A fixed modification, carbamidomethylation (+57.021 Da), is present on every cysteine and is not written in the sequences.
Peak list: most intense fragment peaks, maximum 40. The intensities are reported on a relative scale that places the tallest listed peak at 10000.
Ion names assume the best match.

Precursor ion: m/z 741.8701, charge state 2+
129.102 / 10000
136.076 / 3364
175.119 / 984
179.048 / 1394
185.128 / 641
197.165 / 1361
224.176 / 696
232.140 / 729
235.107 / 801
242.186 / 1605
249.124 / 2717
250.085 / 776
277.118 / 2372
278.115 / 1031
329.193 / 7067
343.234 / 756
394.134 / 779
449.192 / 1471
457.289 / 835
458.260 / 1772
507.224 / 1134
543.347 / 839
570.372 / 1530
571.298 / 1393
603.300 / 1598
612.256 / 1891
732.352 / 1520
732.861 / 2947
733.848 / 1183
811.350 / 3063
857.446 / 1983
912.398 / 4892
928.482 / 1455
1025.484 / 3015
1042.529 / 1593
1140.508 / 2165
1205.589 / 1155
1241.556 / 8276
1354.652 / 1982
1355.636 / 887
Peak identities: y1 +R 175.119; y2 +G 232.140; y4 +GC 449.192; y5 +Y 612.256; y7 +AQ 811.350; y8 +T 912.398; y9 +L 1025.484; y10 +D 1140.508; y11 +T 1241.556; y12 +I 1354.652; b2 +KI 242.186; b3 +T 343.234; b4 +D 458.260; b2-H2O 224.176; parent-H2O 2+ 732.861; immonium Y 136.076
Suggested sequence: KITDLTAQYGCGR (99%)
Modifications: only the fixed ones; Organism: Psylliodes chrysocephalus; Observed mass: 1481.726 Da

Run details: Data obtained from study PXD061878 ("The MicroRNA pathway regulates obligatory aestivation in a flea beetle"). Source organism: Psylliodes chrysocephalus. Experimental condition: material: whole body, adult females (pool of 4). The enzyme used for digestion was trypsin. Tandem mass spectra were obtained on Q Exactive by means of HCD fragmentation.